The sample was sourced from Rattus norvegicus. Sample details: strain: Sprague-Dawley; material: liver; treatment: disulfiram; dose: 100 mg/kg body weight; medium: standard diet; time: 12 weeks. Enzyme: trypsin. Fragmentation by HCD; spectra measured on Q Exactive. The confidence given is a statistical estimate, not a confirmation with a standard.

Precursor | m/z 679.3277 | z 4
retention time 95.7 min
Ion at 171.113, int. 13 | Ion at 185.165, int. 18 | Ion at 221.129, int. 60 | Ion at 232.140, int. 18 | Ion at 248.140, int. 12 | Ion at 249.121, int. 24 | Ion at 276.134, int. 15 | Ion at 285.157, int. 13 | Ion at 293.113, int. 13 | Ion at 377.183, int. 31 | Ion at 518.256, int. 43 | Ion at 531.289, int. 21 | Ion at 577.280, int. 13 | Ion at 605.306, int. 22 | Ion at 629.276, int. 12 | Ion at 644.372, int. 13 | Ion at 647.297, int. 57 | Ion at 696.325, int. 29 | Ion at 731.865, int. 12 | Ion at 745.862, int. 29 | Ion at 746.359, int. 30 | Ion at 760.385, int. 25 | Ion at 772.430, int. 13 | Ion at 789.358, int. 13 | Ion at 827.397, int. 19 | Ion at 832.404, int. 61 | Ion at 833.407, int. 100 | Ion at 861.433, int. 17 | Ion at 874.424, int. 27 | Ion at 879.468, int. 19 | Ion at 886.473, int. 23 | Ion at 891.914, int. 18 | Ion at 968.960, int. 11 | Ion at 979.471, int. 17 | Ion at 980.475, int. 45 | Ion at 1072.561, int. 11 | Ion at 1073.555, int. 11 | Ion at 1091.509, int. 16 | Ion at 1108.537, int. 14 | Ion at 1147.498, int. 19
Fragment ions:
  285.16 internal-QGV
  518.26 y5
  605.31 b5
  647.30 y6
  696.33 b12(2+)
  745.86 b13(2+)
  746.36 y14-17(2+)
  760.39 y7
  827.40 b14(2+)
  861.43 y8
  891.91 b15(2+)
  968.96 b17-18(2+)
Putative IDs:
1. LRGYDYGPHFQGVYEATLEGEQGK - very likely
Modified residues: none; Monoisotopic mass: 2713.2772 Da; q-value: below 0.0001; Protein's organism: Rattus norvegicus; Residues the ladder does not order: L1-D5, Y6-G12, G20-K24